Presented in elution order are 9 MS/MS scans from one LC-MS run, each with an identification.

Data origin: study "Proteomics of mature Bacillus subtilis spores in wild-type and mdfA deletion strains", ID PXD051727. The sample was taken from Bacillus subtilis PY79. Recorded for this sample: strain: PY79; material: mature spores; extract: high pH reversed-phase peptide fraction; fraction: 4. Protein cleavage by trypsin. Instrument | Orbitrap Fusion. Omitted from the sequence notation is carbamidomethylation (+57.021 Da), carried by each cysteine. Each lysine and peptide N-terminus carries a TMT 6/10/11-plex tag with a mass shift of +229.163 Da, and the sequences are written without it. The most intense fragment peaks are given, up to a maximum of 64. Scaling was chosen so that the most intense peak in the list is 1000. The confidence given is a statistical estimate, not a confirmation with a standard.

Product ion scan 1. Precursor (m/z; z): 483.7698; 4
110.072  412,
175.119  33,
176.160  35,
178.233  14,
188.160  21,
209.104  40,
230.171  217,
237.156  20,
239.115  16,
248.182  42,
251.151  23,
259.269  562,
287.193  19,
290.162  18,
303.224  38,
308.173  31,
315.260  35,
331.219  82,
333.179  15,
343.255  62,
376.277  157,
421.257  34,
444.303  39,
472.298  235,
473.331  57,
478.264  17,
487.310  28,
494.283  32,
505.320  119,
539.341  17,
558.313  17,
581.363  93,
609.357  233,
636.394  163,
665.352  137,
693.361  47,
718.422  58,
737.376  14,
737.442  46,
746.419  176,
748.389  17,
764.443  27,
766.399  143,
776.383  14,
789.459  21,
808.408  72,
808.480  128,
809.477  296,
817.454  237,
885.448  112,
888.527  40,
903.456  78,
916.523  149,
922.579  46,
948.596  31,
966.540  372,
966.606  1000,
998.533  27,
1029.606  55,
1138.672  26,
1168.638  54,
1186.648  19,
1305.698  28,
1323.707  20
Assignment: IEHHAVLHTCEK
Confidence: 99%
PTMs: only the fixed ones
Elemental formula: C79[13C]8H140N22[15N]2O23S
Share of listed intensity explained: 55%
Taxon: Bacillus subtilis
Ion assignments: 110.07 -> immonium H | 209.10 -> int(HA) | 230.17 -> tag ion | 239.12 -> int(HT) | 251.15 -> int(LH) | 308.17 -> int(HAV) | 315.26 -> a1+ | 333.18 -> y3++ | 343.26 -> b1+ | 376.28 -> y1+ | 421.26 -> int(HAVL) | 444.30 -> a2+ | 472.30 -> b2+ | 487.31 -> y2-H2O+ | 505.32 -> y2+ | 558.31 -> y7++ | 581.36 -> a3+ | 609.36 -> b3+ | 665.35 -> y3+ | 718.42 -> a4+ | 746.42 -> b4+ | 748.39 -> y4-H2O+ | 766.40 -> y4+ | 789.46 -> a5+ | 817.45 -> b5+ | 885.45 -> y5-H2O+ | 888.53 -> a6+ | 903.46 -> y5+ | 916.52 -> b6+ | 966.54 -> p++ | 998.53 -> y6-H2O+ | 1029.61 -> b7+ | 1168.64 -> y8-H2O+ | 1186.65 -> y8+ | 1305.70 -> y9-H2O+ | 1323.71 -> y9+

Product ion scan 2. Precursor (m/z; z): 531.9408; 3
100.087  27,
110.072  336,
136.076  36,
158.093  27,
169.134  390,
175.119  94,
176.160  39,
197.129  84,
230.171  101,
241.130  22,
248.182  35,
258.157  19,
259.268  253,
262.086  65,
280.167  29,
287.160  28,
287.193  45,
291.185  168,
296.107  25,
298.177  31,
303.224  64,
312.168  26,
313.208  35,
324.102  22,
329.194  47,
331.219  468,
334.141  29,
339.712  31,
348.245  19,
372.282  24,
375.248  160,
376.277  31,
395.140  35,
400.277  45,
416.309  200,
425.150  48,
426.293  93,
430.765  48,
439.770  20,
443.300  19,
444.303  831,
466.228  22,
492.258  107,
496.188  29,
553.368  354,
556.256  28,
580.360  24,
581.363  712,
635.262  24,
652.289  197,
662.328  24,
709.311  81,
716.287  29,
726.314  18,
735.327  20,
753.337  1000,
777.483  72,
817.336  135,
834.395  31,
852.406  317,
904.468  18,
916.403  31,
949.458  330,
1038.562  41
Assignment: TIHPVTCYAM[+15.9949]R
Confidence: 99%
PTMs: oxidation on M10
Elemental formula: C66[13C]4H113N18[15N]O19S2
Share of listed intensity explained: 86%
Taxon: Bacillus subtilis
Ion assignments: 110.07 -> immonium H | 136.08 -> immonium Y | 158.09 -> y1-NH3+ | 169.13 -> int(PV-CO) | 175.12 -> y1+ | 197.13 -> int(PV) | 230.17 -> tag ion | 258.16 -> y2-CH4SO+ | 262.09 -> int(TC) | 280.17 -> int(PVT-H2O) | 291.19 -> b3++ | 296.11 -> int(CY-CO) | 298.18 -> int(PVT) | 303.22 -> a1+ | 324.10 -> int(CY) | 329.19 -> y3-CH4SO+ | 331.22 -> b1+ | 339.71 -> b4++ | 395.14 -> int(CYA) | 416.31 -> a2+ | 425.15 -> int(TCY) | 426.29 -> b2-H2O+ | 430.77 -> b6-H2O++ | 439.77 -> b6++ | 444.30 -> b2+ | 492.26 -> y4-CH4SO+ | 496.19 -> int(TCYA) | 553.37 -> a3+ | 556.26 -> y4+ | 581.36 -> b3+ | 652.29 -> y5-CH4SO+ | 716.29 -> y5+ | 753.34 -> y6-CH4SO+ | 777.48 -> b5+ | 817.34 -> y6+ | 852.41 -> y7-CH4SO+ | 916.40 -> y7+ | 949.46 -> y8-CH4SO+ | 1038.56 -> b7+

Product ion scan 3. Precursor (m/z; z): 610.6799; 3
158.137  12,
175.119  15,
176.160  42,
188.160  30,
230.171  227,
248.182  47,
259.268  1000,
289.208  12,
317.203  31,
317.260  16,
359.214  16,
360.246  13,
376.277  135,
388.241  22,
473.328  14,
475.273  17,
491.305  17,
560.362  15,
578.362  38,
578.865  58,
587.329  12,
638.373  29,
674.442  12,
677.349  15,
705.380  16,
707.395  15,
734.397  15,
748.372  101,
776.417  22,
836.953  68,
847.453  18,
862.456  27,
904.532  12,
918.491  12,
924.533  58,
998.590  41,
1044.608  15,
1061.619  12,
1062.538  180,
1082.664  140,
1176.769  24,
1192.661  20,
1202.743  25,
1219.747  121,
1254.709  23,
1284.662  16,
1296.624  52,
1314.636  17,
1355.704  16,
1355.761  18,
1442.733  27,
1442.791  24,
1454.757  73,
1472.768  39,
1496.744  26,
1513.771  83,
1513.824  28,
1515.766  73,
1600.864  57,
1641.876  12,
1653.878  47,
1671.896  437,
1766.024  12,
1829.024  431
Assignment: SASTGDSKFDK
Confidence: 99%
PTMs: only the fixed ones
Elemental formula: C71[13C]12H135N16[15N]3O26
Share of listed intensity explained: 22%
Taxon: Bacillus subtilis
Ion assignments: 230.17 -> tag ion | 289.21 -> a1+ | 317.20 -> b1+ | 360.25 -> a2+ | 376.28 -> y1+ | 388.24 -> b2+ | 475.27 -> b3+ | 491.31 -> y2+ | 638.37 -> y3+ | 748.37 -> b6+ | 1082.66 -> y5+ | 1192.66 -> b8+ | 1254.71 -> y7+ | 1355.76 -> y8+ | 1442.79 -> y9+ | 1454.76 -> b10+ | 1513.82 -> y10+

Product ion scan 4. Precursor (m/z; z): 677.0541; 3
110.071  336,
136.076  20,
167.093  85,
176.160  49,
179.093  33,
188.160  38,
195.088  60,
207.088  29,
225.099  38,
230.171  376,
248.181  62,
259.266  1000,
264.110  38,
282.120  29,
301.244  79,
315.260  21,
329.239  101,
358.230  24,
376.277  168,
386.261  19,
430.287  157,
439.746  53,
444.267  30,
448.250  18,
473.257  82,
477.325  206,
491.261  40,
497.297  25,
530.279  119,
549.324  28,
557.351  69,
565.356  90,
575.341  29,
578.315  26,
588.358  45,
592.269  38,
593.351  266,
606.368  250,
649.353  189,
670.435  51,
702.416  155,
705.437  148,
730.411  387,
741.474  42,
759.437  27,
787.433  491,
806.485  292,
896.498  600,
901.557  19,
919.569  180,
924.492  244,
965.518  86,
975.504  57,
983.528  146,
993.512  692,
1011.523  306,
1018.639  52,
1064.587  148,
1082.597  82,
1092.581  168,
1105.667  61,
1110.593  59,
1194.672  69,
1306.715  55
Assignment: VTYHGHSVITVETK
Confidence: 99%
PTMs: only the fixed ones
Elemental formula: C86[13C]8H151N21[15N]2O26
Share of listed intensity explained: 73%
Taxon: Bacillus subtilis
Ion assignments: 110.07 -> immonium H | 136.08 -> immonium Y | 167.09 -> int(HG-CO) | 195.09 -> int(HG) | 207.09 -> int(HS-H2O) | 225.10 -> int(HS) | 230.17 -> tag ion | 264.11 -> int(GHS-H2O) | 282.12 -> int(GHS) | 301.24 -> a1+ | 329.24 -> b1+ | 376.28 -> y1+ | 430.29 -> b2+ | 477.33 -> y2+ | 565.36 -> a3+ | 575.34 -> b3-H2O+ | 588.36 -> y3-H2O+ | 593.35 -> b3+ | 606.37 -> y3+ | 702.42 -> a4+ | 705.44 -> y4+ | 730.41 -> b4+ | 759.44 -> a5+ | 787.43 -> b5+ | 806.49 -> y5+ | 896.50 -> a6+ | 901.56 -> y6-H2O+ | 919.57 -> y6+ | 924.49 -> b6+ | 983.53 -> a7+ | 993.51 -> b7-H2O+ | 1011.52 -> b7+ | 1018.64 -> y7+ | 1082.60 -> a8+ | 1092.58 -> b8-H2O+ | 1105.67 -> y8+ | 1110.59 -> b8+ | 1306.72 -> b10-H2O+

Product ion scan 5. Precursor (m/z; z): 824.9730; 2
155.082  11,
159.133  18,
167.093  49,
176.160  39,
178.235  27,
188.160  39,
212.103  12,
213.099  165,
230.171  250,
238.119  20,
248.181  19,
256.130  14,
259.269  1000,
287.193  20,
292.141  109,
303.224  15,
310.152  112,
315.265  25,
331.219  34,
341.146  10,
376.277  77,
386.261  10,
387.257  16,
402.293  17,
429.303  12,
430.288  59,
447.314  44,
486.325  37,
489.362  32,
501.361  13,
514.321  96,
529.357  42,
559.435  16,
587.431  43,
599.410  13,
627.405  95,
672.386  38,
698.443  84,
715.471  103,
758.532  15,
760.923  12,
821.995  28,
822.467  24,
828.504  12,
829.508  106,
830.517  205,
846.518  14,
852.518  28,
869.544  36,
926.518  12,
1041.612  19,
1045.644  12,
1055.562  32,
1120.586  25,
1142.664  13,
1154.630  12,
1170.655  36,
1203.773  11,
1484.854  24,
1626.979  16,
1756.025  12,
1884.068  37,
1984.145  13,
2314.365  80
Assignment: TVVPSNPYDAK
Confidence: 90%
PTMs: only the fixed ones
Elemental formula: C69[13C]8H123N15[15N]2O22
Share of listed intensity explained: 16%
Taxon: Bacillus subtilis
Ion assignments: 230.17 -> tag ion | 303.22 -> a1+ | 331.22 -> b1+ | 376.28 -> y1+ | 402.29 -> a2+ | 429.30 -> y2-H2O+ | 430.29 -> b2+ | 447.31 -> y2+ | 501.36 -> a3+ | 529.36 -> b3+ | 1120.59 -> y8+

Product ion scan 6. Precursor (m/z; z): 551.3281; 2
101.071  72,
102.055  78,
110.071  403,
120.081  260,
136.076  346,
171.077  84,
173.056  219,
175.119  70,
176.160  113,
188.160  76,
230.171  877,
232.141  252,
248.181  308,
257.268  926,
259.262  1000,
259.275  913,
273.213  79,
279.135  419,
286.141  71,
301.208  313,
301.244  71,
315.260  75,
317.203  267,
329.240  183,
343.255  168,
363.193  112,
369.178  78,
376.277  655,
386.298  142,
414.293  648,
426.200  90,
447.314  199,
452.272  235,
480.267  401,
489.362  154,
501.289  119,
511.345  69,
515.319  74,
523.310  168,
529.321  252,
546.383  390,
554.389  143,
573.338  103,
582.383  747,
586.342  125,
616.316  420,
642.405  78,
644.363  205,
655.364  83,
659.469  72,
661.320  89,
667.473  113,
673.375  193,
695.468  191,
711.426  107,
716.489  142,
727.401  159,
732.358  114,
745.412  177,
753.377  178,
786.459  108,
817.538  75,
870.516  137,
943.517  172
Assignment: LADILDGR
Confidence: 90%
PTMs: only the fixed ones
Elemental formula: C45[13C]4H85N12[15N]O15
Share of listed intensity explained: 18%
Taxon: Bacillus subtilis
Ion assignments: 175.12 -> y1+ | 230.17 -> tag ion | 232.14 -> y2+ | 315.26 -> a1+ | 343.26 -> b1+ | 386.30 -> a2+ | 414.29 -> b2+ | 529.32 -> b3+ | 573.34 -> y5+ | 642.41 -> b4+ | 870.52 -> b6+

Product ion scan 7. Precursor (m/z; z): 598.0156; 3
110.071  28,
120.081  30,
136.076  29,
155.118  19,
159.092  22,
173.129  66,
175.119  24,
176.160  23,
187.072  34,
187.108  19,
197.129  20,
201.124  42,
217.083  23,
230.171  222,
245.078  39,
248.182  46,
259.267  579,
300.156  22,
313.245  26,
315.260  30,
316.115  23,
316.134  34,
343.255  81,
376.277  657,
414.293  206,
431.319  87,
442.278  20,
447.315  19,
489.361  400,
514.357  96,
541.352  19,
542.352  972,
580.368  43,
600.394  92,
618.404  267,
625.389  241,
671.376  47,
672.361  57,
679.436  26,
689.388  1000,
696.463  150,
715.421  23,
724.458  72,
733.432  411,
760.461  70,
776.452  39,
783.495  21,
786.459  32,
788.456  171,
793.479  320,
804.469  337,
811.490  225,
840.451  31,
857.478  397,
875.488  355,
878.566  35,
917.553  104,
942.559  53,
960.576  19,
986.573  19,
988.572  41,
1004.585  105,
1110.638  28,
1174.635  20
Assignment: LAQM[+15.9949]VSLADEIK
Confidence: 99%
PTMs: oxidation on M4
Elemental formula: C73[13C]8H140N16[15N]2O24S
Share of listed intensity explained: 80%
Taxon: Bacillus subtilis
Ion assignments: 173.13 -> int(SL-CO) | 187.07 -> int(AD) | 187.11 -> int(VS) | 201.12 -> int(SL) | 217.08 -> int(DE-CO) | 230.17 -> tag ion | 245.08 -> int(DE) | 300.16 -> int(LAD) | 315.26 -> a1+ | 316.12 -> int(ADE) | 343.26 -> b1+ | 376.28 -> y1+ | 414.29 -> b2+ | 489.36 -> y2+ | 514.36 -> a3+ | 542.35 -> b3+ | 600.39 -> y3-H2O+ | 618.40 -> y3+ | 625.39 -> b4-CH4SO+ | 671.38 -> b4-H2O+ | 672.36 -> b4-NH3+ | 689.39 -> b4+ | 715.42 -> y4-H2O+ | 724.46 -> b5-CH4SO+ | 733.43 -> y4+ | 760.46 -> a5+ | 786.46 -> y5-H2O+ | 788.46 -> b5+ | 804.47 -> y5+ | 811.49 -> b6-CH4SO+ | 857.48 -> b6-H2O+ | 875.49 -> b6+ | 917.55 -> y6+ | 960.58 -> a7+ | 986.57 -> y7-H2O+ | 988.57 -> b7+ | 1004.59 -> y7+ | 1110.64 -> b9-CH4SO+ | 1174.64 -> b9+

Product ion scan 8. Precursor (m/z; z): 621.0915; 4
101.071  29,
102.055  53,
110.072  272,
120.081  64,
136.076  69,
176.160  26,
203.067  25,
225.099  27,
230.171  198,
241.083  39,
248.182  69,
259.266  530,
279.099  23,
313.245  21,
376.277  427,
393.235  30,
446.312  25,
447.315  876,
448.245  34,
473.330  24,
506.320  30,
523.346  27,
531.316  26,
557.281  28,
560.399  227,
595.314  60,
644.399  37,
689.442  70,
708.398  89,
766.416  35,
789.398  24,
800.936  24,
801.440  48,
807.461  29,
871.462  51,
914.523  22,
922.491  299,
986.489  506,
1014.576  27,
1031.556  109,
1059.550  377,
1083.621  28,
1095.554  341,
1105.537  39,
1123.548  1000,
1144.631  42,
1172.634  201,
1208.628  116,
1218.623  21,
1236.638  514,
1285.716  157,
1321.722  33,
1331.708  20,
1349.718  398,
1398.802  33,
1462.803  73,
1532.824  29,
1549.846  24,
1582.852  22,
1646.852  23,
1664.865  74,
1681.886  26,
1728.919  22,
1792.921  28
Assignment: M[+15.9949]AFLYDHILISDQEIAK
Confidence: 99%
PTMs: oxidation on M1
Elemental formula: C108[13C]8H183N23[15N]2O32S
Share of listed intensity explained: 83%
Taxon: Bacillus subtilis
Ion assignments: 101.07 -> immonium Q | 102.06 -> immonium E | 110.07 -> immonium H | 120.08 -> immonium F | 136.08 -> immonium Y | 203.07 -> int(SD) | 230.17 -> tag ion | 279.10 -> int(YD) | 376.28 -> y1+ | 447.32 -> y2+ | 448.25 -> b2+ | 531.32 -> b3-CH4SO+ | 560.40 -> y3+ | 595.31 -> b3+ | 644.40 -> b4-CH4SO+ | 689.44 -> y4+ | 708.40 -> b4+ | 766.42 -> b11-H2O++ | 807.46 -> b5-CH4SO+ | 871.46 -> b5+ | 914.52 -> y6-H2O+ | 922.49 -> b6-CH4SO+ | 986.49 -> b6+ | 1059.55 -> b7-CH4SO+ | 1095.55 -> a7+ | 1105.54 -> b7-H2O+ | 1123.55 -> b7+ | 1172.63 -> b8-CH4SO+ | 1218.62 -> b8-H2O+ | 1236.64 -> b8+ | 1285.72 -> b9-CH4SO+ | 1321.72 -> a9+ | 1331.71 -> b9-H2O+ | 1349.72 -> b9+ | 1398.80 -> b10-CH4SO+ | 1462.80 -> b10+ | 1549.85 -> b11+ | 1646.85 -> b12-H2O+ | 1664.87 -> b12+ | 1728.92 -> b13-CH4SO+ | 1792.92 -> b13+

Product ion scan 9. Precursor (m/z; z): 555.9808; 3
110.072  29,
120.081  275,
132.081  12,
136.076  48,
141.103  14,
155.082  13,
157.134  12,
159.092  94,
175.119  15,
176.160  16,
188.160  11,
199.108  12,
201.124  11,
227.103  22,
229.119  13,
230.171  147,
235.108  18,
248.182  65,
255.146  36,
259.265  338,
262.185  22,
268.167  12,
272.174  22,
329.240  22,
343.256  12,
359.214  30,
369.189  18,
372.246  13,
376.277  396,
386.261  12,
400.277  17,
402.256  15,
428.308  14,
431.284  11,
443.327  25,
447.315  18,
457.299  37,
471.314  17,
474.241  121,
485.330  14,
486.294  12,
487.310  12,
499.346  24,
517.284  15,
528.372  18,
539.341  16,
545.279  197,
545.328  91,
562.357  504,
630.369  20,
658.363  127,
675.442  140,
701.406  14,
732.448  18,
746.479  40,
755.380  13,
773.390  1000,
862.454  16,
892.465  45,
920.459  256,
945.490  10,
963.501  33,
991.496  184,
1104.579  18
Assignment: EDALDFALWK
Confidence: 99%
PTMs: only the fixed ones
Elemental formula: C73[13C]8H122N14[15N]2O21
Share of listed intensity explained: 77%
Taxon: Bacillus subtilis
Ion assignments: 120.08 -> immonium F | 159.09 -> immonium W | 201.12 -> int(LD-CO) | 229.12 -> int(LD) | 230.17 -> tag ion | 359.21 -> b1+ | 376.28 -> y1+ | 474.24 -> b2+ | 517.28 -> a3+ | 545.28 -> b3+ | 545.33 -> y2-NH3+ | 562.36 -> y2+ | 630.37 -> a4+ | 658.36 -> b4+ | 675.44 -> y3+ | 746.48 -> y4+ | 755.38 -> b5-H2O+ | 773.39 -> b5+ | 892.47 -> a6+ | 920.46 -> b6+ | 963.50 -> a7+ | 991.50 -> b7+ | 1104.58 -> b8+